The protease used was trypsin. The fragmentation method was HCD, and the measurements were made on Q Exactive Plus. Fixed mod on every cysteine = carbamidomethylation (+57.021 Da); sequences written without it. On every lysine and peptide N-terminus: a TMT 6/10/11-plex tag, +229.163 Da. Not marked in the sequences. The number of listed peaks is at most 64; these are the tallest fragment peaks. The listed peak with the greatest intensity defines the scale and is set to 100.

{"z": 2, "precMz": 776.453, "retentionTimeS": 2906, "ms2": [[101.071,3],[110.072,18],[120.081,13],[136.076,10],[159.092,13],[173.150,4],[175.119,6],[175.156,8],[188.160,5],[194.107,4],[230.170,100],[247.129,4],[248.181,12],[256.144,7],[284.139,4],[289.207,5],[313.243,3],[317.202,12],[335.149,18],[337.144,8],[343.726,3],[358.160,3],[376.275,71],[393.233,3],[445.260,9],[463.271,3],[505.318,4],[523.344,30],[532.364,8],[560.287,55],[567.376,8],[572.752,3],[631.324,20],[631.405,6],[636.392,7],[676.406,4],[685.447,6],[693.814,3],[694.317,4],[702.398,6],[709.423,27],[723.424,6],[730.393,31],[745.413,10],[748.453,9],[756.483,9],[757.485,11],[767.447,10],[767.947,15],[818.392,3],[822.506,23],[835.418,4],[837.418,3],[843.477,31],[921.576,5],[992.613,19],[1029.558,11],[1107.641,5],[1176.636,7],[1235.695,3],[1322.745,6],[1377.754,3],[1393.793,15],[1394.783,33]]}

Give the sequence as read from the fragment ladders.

The precursor ion at m/z 776.453 carries charge 2+, so its neutral mass is 1550.891 Da.

y-ion series, C-terminus onward, starting at 19.018 (water plus a proton):
y1 376.275: +357.257 = K(+229.16)
y2 523.344: +147.069 = F
y3 709.423: +186.079 = W
y4 822.506: +113.083 = L/I
y5 921.576: +99.070 = V
y6 992.613: +71.037 = A
y7 1107.641: +115.028 = D
y8 1235.695: +128.054 = Q
From the end of the y ladder to the whole peptide (MH+): 316.20 = S with the terminal +229.16

b ions, from the N-terminus, starting at a proton (1.007):
b1 317.202: +316.195 = S with the terminal +229.16
b2 445.260: +128.058 = Q
b3 560.287: +115.027 = D
b4 631.324: +71.037 = A
b5 730.393: +99.069 = V
b6 843.477: +113.084 = L/I
b7 1029.558: +186.081 = W
Going from the last b ion to the whole peptide (MH+ minus water): 504.33 = perhaps F + K(+229.16) (order unknown)

Spectrum assigned to SQDAVLWFK (calc. 1550.886 Da). These steps cannot tell L from I.

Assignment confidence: 0.99
Ion assignments: {"101.071": "immonium Q", "120.081": "immonium F", "159.092": "immonium W", "230.170": "cleaved tag", "289.207": "a1", "317.202": "b1", "376.275": "y1", "445.260": "b2", "523.344": "y2", "560.287": "b3", "631.324": "b4", "702.398": "a5", "709.423": "y3", "730.393": "b5", "767.447": "precursor-18^2", "767.947": "precursor-18^2 isotope", "822.506": "y4", "843.477": "b6", "921.576": "y5", "992.613": "y6", "1029.558": "b7", "1107.641": "y7", "1235.695": "y8"}